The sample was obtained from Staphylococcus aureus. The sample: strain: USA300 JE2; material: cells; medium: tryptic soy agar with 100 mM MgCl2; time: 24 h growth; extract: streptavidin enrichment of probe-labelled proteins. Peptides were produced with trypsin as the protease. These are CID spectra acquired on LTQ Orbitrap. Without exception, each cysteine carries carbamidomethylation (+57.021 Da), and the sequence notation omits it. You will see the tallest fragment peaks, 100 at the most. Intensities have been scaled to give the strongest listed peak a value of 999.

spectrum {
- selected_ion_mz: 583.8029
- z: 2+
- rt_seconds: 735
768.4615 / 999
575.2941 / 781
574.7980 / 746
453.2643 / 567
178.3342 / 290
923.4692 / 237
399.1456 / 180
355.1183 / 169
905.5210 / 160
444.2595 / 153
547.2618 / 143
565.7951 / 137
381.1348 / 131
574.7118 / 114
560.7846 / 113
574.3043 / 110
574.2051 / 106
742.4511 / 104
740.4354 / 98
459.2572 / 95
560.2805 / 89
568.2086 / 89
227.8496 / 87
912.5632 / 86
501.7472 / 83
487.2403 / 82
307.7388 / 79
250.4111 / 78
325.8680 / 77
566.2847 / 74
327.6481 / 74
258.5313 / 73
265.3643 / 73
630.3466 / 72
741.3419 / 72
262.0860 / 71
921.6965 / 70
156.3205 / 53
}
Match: CTHPVLSGPAK
Reliability: tentative
Peak identities:
b2 262.09
b3-H2O 381.13
b3 399.15
y9-H2O^2 444.26
y9^2 453.26
y5 459.26
b10-H2O^2 501.75
precursor-H2O^2 574.80
precursor-NH3^2 575.29
y8 768.46
y9 905.52